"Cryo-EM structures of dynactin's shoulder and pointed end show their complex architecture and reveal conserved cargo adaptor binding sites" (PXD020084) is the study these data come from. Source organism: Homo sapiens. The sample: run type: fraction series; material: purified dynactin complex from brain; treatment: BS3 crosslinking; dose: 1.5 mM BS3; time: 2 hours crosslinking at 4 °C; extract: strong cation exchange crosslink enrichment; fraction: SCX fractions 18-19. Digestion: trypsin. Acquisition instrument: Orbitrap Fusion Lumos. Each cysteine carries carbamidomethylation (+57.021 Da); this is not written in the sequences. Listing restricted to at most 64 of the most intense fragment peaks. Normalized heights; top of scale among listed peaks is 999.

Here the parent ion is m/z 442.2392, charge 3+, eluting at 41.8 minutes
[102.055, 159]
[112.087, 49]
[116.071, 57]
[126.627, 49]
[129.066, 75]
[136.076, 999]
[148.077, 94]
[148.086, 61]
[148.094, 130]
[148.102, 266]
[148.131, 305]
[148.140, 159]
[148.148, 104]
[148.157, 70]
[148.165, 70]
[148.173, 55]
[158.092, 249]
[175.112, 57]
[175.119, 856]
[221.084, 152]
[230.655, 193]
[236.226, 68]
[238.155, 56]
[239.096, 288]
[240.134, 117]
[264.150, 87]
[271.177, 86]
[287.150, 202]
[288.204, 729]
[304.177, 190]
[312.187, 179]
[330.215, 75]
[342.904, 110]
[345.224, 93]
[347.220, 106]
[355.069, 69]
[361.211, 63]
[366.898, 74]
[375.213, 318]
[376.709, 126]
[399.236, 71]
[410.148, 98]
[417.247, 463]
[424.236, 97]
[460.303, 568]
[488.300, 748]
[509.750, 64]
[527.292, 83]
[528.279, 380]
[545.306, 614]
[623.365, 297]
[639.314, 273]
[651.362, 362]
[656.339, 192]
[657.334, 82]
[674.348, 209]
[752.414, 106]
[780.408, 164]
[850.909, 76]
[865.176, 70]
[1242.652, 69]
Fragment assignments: 102.055 immonium E, 112.087 immonium R-NH3, 136.076 immonium Y, 158.092 y1-NH3, 175.119 y1, 264.150 y4-H2O++, 271.177 y2-NH3, 287.150 b2-NH3, 288.204 y2, 304.177 b2, 347.220 a3, 375.213 b3, 399.236 y3-H2O, 417.247 y3, 460.303 a4, 488.300 b4, 527.292 y4-H2O, 528.279 y4-NH3, 545.306 y4, 623.365 a5, 651.362 b5, 656.339 y5-H2O, 674.348 y5, 752.414 a6, 780.408 b6
Putative IDs:
- FRALYEQEIR [very strong, 99%]
Calculated monoisotopic mass: 1323.6935 Da
Bond coverage: 8 of 9
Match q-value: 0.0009
Measured neutral mass: 1323.696 Da
Order taken from the database: F1-R2